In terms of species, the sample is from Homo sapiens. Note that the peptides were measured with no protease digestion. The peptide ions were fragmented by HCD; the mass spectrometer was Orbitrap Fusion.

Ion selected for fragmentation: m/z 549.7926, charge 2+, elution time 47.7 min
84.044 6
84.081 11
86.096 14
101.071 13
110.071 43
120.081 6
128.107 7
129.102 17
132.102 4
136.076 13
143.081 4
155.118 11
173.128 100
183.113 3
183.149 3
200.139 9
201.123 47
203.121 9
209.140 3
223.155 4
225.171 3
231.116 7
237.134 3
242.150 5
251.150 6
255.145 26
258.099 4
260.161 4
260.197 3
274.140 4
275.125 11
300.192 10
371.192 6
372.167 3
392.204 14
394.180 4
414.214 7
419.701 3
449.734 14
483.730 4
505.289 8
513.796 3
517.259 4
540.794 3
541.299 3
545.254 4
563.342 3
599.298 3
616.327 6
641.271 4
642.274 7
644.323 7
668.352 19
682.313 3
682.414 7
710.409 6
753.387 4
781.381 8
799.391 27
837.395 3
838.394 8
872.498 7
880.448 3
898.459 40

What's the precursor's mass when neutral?
M = (m/z − 1.00728) × 2 = 1097.571 Da.

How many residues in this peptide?
9 residues.

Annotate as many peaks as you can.
y2 (255.145), y3 (392.204), y4 (505.289), y5 (668.352), y6 (799.391), y7 (898.459), y7 2+ (449.734), b2 (201.123), b3 (300.192), y2-H2O (237.134), b2-H2O (183.113), a2 (173.128), int VM-CO (203.121), int LH-CO (223.155), int VM (231.116), int LH (251.150), int HH (275.125), int VMY (394.180), int YLH (414.214), int MYLH (545.254), imm. L/I (86.096), imm. H (110.071), imm. Y (136.076)

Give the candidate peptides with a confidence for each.
TVVMYLHHV
Estimated probability: 99%
Other candidates: -

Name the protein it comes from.
Homocysteine-responsive endoplasmic reticulum-resident ubiquitin-like domain member 1 protein (HERPUD1, Q15011), residues 297 to 305.

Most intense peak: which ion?
The ion at m/z 173.128 is a2, corresponding to the first 2 residues (TV), charge 1+, minus CO.